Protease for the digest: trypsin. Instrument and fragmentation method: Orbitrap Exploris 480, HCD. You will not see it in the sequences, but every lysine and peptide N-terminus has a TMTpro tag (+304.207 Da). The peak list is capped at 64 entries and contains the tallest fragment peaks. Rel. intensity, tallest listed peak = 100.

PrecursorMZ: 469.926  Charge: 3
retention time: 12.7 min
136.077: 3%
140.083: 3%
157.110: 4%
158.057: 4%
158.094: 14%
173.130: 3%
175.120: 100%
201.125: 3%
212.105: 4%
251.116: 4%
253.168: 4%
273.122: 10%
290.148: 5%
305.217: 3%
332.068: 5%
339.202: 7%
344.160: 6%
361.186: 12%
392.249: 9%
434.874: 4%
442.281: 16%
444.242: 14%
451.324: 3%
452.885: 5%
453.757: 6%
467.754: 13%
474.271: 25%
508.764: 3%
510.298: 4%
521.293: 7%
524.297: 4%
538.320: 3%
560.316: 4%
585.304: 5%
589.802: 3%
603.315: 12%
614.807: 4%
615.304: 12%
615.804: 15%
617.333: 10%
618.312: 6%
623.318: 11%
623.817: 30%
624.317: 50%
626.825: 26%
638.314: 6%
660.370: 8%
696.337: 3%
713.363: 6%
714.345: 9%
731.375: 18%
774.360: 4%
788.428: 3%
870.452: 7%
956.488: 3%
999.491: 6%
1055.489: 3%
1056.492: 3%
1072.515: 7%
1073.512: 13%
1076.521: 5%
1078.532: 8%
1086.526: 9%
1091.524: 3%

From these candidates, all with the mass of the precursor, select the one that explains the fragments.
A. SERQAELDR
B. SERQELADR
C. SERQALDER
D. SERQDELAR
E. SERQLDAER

SERQELADR, choice B. Matched b and y ion counts: 10 for A, 14 for B, 9 for C, 9 for D and 9 for E.

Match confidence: very strong, 99%
Fragment assignments:
ion	m/z
y1-H2O	157.110
y1-NH3	158.094
y1	175.120
y2-NH3	273.122
y2	290.148
whole tag	305.217
b3²⁺	339.202
y3-NH3	344.160
y3	361.186
b1	392.249
y7²⁺	444.242
b5²⁺	467.754
y4	474.271
y8²⁺	508.764
b2	521.293
b6²⁺	524.297
y5-H2O	585.304
y5	603.315
b8²⁺	617.333
b3-NH3	660.370
y6-H2O	713.363
y6-NH3	714.345
y6	731.375
b4-NH3	788.428
y7-NH3	870.452
y8-NH3	999.491